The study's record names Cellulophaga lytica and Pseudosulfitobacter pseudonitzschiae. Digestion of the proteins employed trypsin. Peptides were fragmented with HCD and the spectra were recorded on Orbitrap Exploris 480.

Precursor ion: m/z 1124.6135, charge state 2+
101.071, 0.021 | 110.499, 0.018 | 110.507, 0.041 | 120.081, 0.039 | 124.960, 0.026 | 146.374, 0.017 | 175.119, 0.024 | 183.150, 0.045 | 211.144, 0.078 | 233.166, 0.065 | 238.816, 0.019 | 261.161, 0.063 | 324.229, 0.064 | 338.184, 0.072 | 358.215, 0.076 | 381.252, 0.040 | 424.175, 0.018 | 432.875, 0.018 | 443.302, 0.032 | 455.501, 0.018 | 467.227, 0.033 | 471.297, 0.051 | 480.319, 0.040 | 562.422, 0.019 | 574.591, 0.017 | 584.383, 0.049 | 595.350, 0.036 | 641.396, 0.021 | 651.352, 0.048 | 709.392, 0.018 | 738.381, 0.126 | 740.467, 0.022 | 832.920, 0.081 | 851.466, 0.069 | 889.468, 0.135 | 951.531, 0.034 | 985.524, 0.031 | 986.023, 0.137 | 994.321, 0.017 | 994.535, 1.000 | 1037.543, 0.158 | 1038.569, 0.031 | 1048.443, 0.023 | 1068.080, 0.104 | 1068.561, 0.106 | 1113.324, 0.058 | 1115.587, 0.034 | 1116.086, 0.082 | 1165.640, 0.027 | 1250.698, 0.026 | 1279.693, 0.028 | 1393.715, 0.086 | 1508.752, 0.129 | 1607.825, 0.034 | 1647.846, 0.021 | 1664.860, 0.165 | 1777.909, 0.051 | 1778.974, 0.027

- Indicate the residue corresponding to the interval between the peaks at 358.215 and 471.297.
  The distance between the peaks is 113.082, which fits the residue mass of leucine or isoleucine (L/I), 113.084.

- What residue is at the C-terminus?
  Residue: arginine (R).

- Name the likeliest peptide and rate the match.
  IFPLLGVDNNKWISALEYR
Probability correct: 0.99

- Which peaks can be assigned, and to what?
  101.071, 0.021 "?" | 110.499, 0.018 "?" | 110.507, 0.041 "?" | 120.081, 0.039 "F immonium" | 124.960, 0.026 "?" | 146.374, 0.017 "?" | 175.119, 0.024 "y1" | 183.150, 0.045 "int. PL-CO" | 211.144, 0.078 "int. PL" | 233.166, 0.065 "a2" | 238.816, 0.019 "?" | 261.161, 0.063 "b2" | 324.229, 0.064 "int. PLL" | 338.184, 0.072 "y2" | 358.215, 0.076 "b3" | 381.252, 0.040 "int. PLLG" | 424.175, 0.018 "?" | 432.875, 0.018 "?" | 443.302, 0.032 "a4" | 455.501, 0.018 "?" | 467.227, 0.033 "y3" | 471.297, 0.051 "b4" | 480.319, 0.040 "int. PLLGV" | 562.422, 0.019 "?" | 574.591, 0.017 "?" | 584.383, 0.049 "b5" | 595.350, 0.036 "int. PLLGVD" | 641.396, 0.021 "b6" | 651.352, 0.048 "y5" | 709.392, 0.018 "?" | 738.381, 0.126 "y6" | 740.467, 0.022 "b7" | 832.920, 0.081 "y14 2+" | 851.466, 0.069 "y7" | 889.468, 0.135 "y15 2+" | 951.531, 0.034 "b9-H2O" | 985.524, 0.031 "y17-H2O 2+" | 986.023, 0.137 "y17-NH3 2+" | 994.321, 0.017 "?" | 994.535, 1.000 "y17 2+" | 1037.543, 0.158 "y8" | 1038.569, 0.031 "?" | 1048.443, 0.023 "?" | 1068.080, 0.104 "y18 2+" | 1068.561, 0.106 "?" | 1113.324, 0.058 "?" | 1115.587, 0.034 "parent-H2O 2+" | 1116.086, 0.082 "parent-NH3 2+" | 1165.640, 0.027 "y9" | 1250.698, 0.026 "?" | 1279.693, 0.028 "y10" | 1393.715, 0.086 "y11" | 1508.752, 0.129 "y12" | 1607.825, 0.034 "y13" | 1647.846, 0.021 "?" | 1664.860, 0.165 "y14" | 1777.909, 0.051 "y15" | 1778.974, 0.027 "?"

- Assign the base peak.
  m/z 994.535 is y17 2+: the last 17 residues (PLLGVDNNKWISALEYR), charge 2+.

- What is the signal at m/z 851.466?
  That's y7 at m/z 851.466, in other words the last 7 residues (ISALEYR), charge 1+.

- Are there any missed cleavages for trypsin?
  1 left uncut: after K11.